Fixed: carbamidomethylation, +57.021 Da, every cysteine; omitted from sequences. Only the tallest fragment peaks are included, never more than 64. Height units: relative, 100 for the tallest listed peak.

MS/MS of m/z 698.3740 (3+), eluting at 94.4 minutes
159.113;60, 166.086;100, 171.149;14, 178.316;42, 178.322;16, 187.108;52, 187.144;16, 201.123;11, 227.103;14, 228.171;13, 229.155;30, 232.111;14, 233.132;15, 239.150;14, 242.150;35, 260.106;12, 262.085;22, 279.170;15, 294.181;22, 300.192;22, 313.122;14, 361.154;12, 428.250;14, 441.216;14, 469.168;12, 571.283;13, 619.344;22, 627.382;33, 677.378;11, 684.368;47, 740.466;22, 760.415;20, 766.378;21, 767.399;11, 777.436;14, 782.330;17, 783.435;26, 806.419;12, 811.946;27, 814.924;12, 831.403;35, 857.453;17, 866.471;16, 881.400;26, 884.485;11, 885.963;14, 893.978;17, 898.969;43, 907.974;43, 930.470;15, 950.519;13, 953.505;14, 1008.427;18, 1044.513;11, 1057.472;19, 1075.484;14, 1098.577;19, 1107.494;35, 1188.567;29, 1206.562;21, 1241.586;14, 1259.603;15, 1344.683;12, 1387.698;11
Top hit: SVIQKALGGEDVRVTCTLF
How sure: 0.99
Modified residues: only the fixed ones
Chemical formula: C91H153N25O29S
Calculated mass: 2092.0987 Da
Error: +0.7 ppm
Share of listed intensity explained: 37%
Backbone bonds with an ion: 11 of 18
From protein: Alpha-2-HS-glycoprotein (AHSG, P12763)
Protein positions: 233-251
Organism: Bos taurus
Peptide ends: one end was not made by the enzyme
Order not fixed by the main ion series: S1-V2, K5-A6, G8-D11, V12-R13, V14-T15
Matched peaks:
159.113	a2
166.086	y1
187.108	b2
242.150	int(ALG)
279.170	y2
300.192	b3
361.154	int(VTC)
428.250	b4
627.382	b6
677.378	b13 2+
740.466	b7
777.436	b15 2+
857.453	b16 2+
898.969	b17-H2O 2+
907.974	b17 2+
1098.577	b11

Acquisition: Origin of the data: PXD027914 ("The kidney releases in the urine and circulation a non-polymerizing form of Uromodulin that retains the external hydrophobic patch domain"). Source organism: Homo sapiens. Experimental condition: method: Orbitrap Fusion Lumos, chymotrypsin digest, EThcD. The digest was prepared with chymotrypsin. Precursors were fragmented using HCD.